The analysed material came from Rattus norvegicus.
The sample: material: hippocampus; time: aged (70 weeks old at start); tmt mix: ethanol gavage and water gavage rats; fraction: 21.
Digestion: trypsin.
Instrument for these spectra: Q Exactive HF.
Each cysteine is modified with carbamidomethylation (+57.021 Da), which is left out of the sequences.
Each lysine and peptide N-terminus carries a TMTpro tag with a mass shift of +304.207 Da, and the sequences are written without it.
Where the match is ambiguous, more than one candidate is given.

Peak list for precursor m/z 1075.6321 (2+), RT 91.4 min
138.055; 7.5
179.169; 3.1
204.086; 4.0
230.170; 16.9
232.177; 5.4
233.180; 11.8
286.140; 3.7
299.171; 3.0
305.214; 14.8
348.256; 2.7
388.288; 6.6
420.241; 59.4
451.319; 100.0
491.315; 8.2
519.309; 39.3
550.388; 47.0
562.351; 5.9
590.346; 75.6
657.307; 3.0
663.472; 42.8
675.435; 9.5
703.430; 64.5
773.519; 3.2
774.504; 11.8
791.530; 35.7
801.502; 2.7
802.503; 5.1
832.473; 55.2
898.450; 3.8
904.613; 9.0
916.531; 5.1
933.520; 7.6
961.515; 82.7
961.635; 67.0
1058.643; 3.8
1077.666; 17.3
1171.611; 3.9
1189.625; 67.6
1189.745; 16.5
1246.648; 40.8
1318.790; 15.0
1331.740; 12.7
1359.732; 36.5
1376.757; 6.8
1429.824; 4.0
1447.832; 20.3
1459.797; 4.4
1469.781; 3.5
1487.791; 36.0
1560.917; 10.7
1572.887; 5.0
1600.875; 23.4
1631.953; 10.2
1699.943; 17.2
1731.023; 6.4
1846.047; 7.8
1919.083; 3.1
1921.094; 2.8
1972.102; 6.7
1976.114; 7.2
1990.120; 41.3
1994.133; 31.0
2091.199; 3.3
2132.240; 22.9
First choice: DVAIEEIDGLQLVK
Chance of being right: 99%
Modified residues: only the fixed ones
Theoretical neutral mass: 2149.2491 Da
Matched intensity: 83%
Species: Rattus norvegicus
Stretches of unproven order: I7-D8
Peaks accounted for:
| m/z | ion |
|---|---|
| 451.32 | y1+ |
| 550.39 | y2+ |
| 663.47 | y3+ |
| 791.53 | y4+ |
| 904.61 | y5+ |
| 961.64 | y6+ |
| 1189.75 | y8+ |
| 1318.79 | y9+ |
| 1447.83 | y10+ |
| 1560.92 | y11+ |
| 1631.95 | y12+ |
| 1731.02 | y13+ |
| 420.24 | b1+ |
| 519.31 | b2+ |
| 590.35 | b3+ |
| 703.43 | b4+ |
| 832.47 | b5+ |
| 961.52 | b6+ |
| 1189.63 | b8+ |
| 1246.65 | b9+ |
| 1359.73 | b10+ |
| 1487.79 | b11+ |
| 1600.88 | b12+ |
| 1699.94 | b13+ |
| 773.52 | y4-H2O+ |
| 774.50 | y4-NH3+ |
| 1058.64 | y7-H2O+ |
| 1429.82 | y10-H2O+ |
| 1171.61 | b8-H2O+ |
| 1469.78 | b11-H2O+ |
| 491.32 | a2+ |
| 562.35 | a3+ |
| 675.44 | a4+ |
| 933.52 | a6+ |
| 1331.74 | a10+ |
| 1459.80 | a11+ |
| 1572.89 | a12+ |
| 286.14 | int. IDG |
| 299.17 | int. GLQ |
| 305.21 | tag ion |